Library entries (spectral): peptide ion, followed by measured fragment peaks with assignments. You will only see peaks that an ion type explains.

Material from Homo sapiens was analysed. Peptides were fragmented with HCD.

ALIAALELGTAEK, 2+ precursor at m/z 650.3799
129.103 11 y1-H2O
130.087 8 y1-NH3
143.082 4 AA internal
147.113 12 y1
157.134 82 a2
173.093 2 TA internal
185.129 100 b2
199.181 10 LI-CO internal
201.088 5 AE internal
227.176 6 LI internal
243.134 7 LE internal
256.166 36 IAA internal
258.145 15 y2-H2O
276.155 9 y2
280.201 3 b3-H2O
298.213 47 b3
314.172 6 ALE internal
341.255 10 a4
343.197 2 LGTA internal
347.193 19 y3
356.220 2 LEL internal
359.156 5 GTAE internal
369.250 20 b4
385.208 7 AALE internal
412.293 12 a5
430.232 2 y4-H2O
440.288 19 b5
448.241 24 y4
487.251 11 y5-H2O
505.262 59 y5
553.372 3 b6
600.336 6 y6-H2O
618.346 52 y6
682.414 5 b7
729.378 20 y7-H2O
747.389 46 y7
842.459 4 y8-H2O
860.472 49 y8
913.498 6 y9-H2O
931.510 67 y9
984.538 7 y10-H2O
1002.547 75 y10
1097.613 2 y11-H2O
1115.631 16 y11
P(correct): 99%

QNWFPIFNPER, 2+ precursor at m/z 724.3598
101.071 9 a1
102.055 5 immonium E
120.081 26 immonium F
159.091 44 immonium W
175.119 15 y1
183.149 11 PI-CO internal
211.144 8 PI internal
212.103 2 NP internal
225.098 20 b2-H2O
226.081 13 b2-NH3
243.109 28 b2
273.134 2 NW-CO internal
301.127 2 NW internal
358.214 2 FPI internal
401.216 11 y3
411.176 9 b3-H2O
412.160 15 b3-NH3
429.187 19 b3
436.734 5 y7++
472.253 4 PIFN internal
498.225 4 y4-NH3
515.255 6 y4
558.247 4 b4-H2O
559.230 4 b4-NH3
662.320 13 y5
715.350 6 precursor-H2O++
775.412 5 y6
855.438 5 y7-NH3
872.461 100 y7
1019.529 24 y8
1205.609 13 y9
P(correct): 99%

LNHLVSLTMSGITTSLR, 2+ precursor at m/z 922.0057
110.071 18 immonium H
223.157 10 HL-CO internal
251.151 19 HL internal
347.187 14 b3-H2O
365.194 83 b3
478.278 55 b4
577.342 50 b5
747.437 14 y7
808.450 18 y15++
834.466 16 y8
1066.557 59 y10
1266.678 100 b12
1365.745 100 y13
1478.822 27 y14
P(correct): 99%

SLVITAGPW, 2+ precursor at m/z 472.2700
127.087 12 GP-CO internal
155.082 17 GP internal
159.093 8 immonium W
173.093 2 TA internal
173.130 80 a2
185.166 9 LV-CO internal
197.129 2 IT-H2O internal
201.125 59 b2
205.098 12 y1
213.161 6 LV internal
215.140 3 IT internal
230.115 3 TAG internal
282.183 1 b3-H2O
296.198 4 VIT-H2O internal
300.193 28 b3
302.151 100 y2
314.207 3 VIT internal
341.161 4 y3-H2O
343.199 3 ITAG internal
359.173 42 y3
413.277 2 b4
430.209 6 y4
496.314 1 b5-H2O
513.248 2 y5-H2O
531.260 8 y5
624.376 2 b7-H2O
642.385 2 b7
644.343 3 y6
P(correct): 99%

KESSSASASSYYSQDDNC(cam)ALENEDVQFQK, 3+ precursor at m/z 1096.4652
129.102 41 y1-H2O
130.087 18 y1-NH3
136.076 80 immonium Y
147.113 22 y1
240.134 22 b2-H2O
257.162 21 y2-H2O
258.144 42 b2
275.171 35 y2
276.134 19 QF internal
359.120 21 QDD internal
404.194 22 QFQ internal
422.240 95 y3
532.288 29 y4-H2O
533.269 48 y4-NH3
550.298 76 y4
590.276 29 b6
649.363 46 y5
677.307 27 b7
748.348 29 b8
764.396 43 y6
835.380 34 b9
893.441 31 y7
922.402 27 b10
1007.478 74 y8
1067.455 27 b11-H2O
1085.474 61 b11
1118.508 27 y9-H2O
1119.489 24 y9-NH3
1136.518 100 y9
1248.537 63 b12
1249.618 55 y10
1320.646 45 y11
1335.557 20 b13
P(correct): 99%